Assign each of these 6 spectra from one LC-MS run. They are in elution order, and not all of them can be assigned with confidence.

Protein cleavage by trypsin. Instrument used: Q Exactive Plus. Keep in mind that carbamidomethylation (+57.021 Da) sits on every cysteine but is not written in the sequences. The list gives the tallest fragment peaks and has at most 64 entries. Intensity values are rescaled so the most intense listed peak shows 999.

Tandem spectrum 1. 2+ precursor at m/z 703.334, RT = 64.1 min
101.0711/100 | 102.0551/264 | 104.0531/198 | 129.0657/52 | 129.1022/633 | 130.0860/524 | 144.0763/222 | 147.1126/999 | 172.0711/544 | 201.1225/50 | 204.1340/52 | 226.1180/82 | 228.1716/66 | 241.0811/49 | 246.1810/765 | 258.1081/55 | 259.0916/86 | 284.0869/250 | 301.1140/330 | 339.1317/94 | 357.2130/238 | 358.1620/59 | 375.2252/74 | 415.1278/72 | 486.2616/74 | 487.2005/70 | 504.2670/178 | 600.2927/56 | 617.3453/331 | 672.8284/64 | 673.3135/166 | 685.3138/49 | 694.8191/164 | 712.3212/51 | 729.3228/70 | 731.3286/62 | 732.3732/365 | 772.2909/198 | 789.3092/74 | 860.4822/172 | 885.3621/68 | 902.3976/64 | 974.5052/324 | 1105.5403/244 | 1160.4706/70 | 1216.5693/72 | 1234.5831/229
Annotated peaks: {"y1": 147.11, "y2": 246.18, "y3": 375.23, "y4": 504.27, "y5": 617.35, "y6": 732.37, "y7": 860.48, "y8": 974.51, "y9": 1105.54, "y10": 1234.58, "b1": 172.07, "b2": 301.11, "b6": 789.31, "b7": 902.40, "b9": 1160.47, "y1-H2O": 129.10, "y1-NH3": 130.09, "y2-H2O": 228.17, "y3-H2O": 357.21, "y4-H2O": 486.26, "y10-H2O": 1216.57, "b2-NH3": 284.09, "b3-NH3": 415.13, "b6-NH3": 772.29, "b7-NH3": 885.36, "a1": 144.08, "parent-NH3++": 694.82, "int EE-H2O": 241.08, "int EE": 259.09, "int DLEE": 487.20, "Imm-Q": 101.07, "Imm-E": 102.06, "Imm-M": 104.05}
Peptide call: [Carbamyl]-QEMNKDLEEVK
Match probability: 75%
Could also be: nothing close
Observed mass: 1404.653 Da

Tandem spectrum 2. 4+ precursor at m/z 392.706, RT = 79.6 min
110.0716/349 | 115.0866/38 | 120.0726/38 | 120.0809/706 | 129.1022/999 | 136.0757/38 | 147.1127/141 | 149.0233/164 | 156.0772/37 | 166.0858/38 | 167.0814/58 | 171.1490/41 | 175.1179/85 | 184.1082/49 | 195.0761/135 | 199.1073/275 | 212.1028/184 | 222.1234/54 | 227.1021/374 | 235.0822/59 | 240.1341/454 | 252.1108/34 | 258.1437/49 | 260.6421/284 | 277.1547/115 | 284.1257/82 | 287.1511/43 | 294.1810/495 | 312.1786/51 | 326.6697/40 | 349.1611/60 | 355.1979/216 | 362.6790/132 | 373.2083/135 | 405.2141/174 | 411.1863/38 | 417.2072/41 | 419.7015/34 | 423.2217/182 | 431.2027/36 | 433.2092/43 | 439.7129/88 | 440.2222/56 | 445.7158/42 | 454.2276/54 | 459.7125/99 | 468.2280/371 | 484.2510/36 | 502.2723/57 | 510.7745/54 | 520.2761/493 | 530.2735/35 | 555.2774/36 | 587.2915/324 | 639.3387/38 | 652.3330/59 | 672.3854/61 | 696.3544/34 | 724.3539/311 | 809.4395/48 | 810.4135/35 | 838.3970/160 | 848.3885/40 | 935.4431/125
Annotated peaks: {"y1": 166.09, "y2": 294.18, "y3": 423.22, "y4": 520.28, "y4++": 260.64, "b2": 212.10, "b3": 349.16, "b5": 652.33, "b5++": 326.67, "b7++": 439.71, "b8": 935.44, "b8++": 468.23, "y2-NH3": 277.15, "y3-H2O": 405.21, "b2-NH3": 195.08, "b7-NH3++": 431.20, "b8-NH3++": 459.71, "a2": 184.11, "int PE-CO": 199.11, "int PE": 227.10, "int EK-H2O": 240.13, "int NH": 252.11, "int EK": 258.14, "int PEG": 284.13, "int PEK": 355.20, "int RPEG": 440.22, "int FRPE": 530.27, "int NHFR": 555.28, "Imm-H": 110.07, "Imm-F": 120.08}
Peptide call: PNHFRPEGLPEKF
Match probability: 99%
Could also be: nothing close
Modified residues: none
Observed mass: 1566.795 Da

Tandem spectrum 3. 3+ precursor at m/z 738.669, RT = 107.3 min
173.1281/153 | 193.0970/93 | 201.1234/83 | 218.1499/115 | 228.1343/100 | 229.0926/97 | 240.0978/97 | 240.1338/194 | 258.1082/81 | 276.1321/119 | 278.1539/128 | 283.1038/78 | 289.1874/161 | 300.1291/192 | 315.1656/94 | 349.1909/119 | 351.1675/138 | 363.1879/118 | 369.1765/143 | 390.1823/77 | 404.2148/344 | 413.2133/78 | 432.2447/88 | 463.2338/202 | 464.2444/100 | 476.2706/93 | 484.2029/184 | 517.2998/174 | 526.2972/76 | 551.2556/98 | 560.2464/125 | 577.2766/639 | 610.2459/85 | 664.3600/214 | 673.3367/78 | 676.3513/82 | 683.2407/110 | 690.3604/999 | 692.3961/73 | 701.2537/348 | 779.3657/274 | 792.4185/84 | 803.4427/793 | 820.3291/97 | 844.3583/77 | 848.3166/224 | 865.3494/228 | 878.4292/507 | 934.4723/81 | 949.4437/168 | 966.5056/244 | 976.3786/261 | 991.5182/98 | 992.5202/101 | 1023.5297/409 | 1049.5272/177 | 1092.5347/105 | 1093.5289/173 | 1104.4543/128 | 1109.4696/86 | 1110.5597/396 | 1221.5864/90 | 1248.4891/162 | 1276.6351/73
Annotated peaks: {"y3": 363.19, "y4": 476.27, "y6": 676.35, "y9": 949.44, "y10": 1109.47, "b2": 258.11, "b7": 844.36, "b2-H2O": 240.10}
Peptide call: QEHTFNSLFCASDAEISEK selected as M+1
Match probability: 80%
Could also be: nothing close
Observed mass: 2212.985 Da (M+1 peak)

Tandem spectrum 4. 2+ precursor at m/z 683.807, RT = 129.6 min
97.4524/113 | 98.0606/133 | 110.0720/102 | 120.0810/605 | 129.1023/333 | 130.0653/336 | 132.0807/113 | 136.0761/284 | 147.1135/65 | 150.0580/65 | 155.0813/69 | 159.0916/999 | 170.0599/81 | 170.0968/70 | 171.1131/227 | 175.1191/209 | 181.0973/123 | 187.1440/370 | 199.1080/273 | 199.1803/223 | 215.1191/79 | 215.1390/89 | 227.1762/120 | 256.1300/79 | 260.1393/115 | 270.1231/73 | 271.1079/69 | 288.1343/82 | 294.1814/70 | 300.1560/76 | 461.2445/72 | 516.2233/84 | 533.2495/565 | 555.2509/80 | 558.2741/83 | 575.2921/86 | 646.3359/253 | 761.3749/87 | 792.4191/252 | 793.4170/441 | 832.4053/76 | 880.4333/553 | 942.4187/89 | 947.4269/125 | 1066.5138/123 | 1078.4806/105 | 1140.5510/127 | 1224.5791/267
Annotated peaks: {"y1": 147.11, "y3": 461.24, "y4": 575.29, "y5": 761.37, "y6": 832.41, "y7": 947.43, "y8": 1078.48, "b2": 288.13, "y1-H2O": 129.10, "y4-NH3": 558.27, "b2-H2O": 270.12, "a2": 260.14, "Imm-W": 159.09}
Peptide call: WTMDAWNQWK selected as M+1
Match probability: 99%
Could also be: nothing close
Modified residues: none
Observed mass: 1365.599 Da (M+1 peak)

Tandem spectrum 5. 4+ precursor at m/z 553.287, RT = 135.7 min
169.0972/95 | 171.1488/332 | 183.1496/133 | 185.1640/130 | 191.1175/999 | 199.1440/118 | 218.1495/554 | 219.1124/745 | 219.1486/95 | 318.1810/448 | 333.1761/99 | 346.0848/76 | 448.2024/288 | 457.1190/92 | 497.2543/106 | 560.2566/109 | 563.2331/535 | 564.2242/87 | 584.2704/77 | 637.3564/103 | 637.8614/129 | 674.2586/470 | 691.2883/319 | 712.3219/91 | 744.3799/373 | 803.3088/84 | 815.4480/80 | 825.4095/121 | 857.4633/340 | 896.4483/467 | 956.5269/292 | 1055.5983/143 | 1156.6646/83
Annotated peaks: {"y2": 218.15, "y3": 333.18, "y4": 448.20, "y5": 563.23, "y6": 691.29, "b2": 219.11, "b3": 318.18, "b12++": 637.36, "y6-NH3": 674.26, "b15-H2O++": 815.45, "a2": 191.12, "int VV-CO": 171.15, "int VV": 199.14, "int DDD": 346.08, "b12++ M+1": 637.86}
Peptide call: AFVVIALHHGLDVFQDDDAK
Match probability: 90%
Could also be: nothing close
Modified residues: none
Observed mass: 2209.119 Da

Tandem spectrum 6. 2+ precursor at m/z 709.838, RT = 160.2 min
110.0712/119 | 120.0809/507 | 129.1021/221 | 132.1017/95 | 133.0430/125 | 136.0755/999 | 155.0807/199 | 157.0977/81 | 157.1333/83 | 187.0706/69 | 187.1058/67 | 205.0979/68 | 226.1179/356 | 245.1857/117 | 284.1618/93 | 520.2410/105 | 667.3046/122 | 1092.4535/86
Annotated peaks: {"y1": 132.10, "y2": 245.19, "b2": 205.10, "b5": 520.24, "b6": 667.30, "int GV-CO": 129.10, "int GV": 157.10, "Imm-F": 120.08, "Imm-C(cam)": 133.04, "Imm-Y": 136.08}
Peptide call: FGVTDFPSCYLL
Match probability: 90%
Could also be: nothing close
Modified residues: only the fixed ones
Observed mass: 1417.661 Da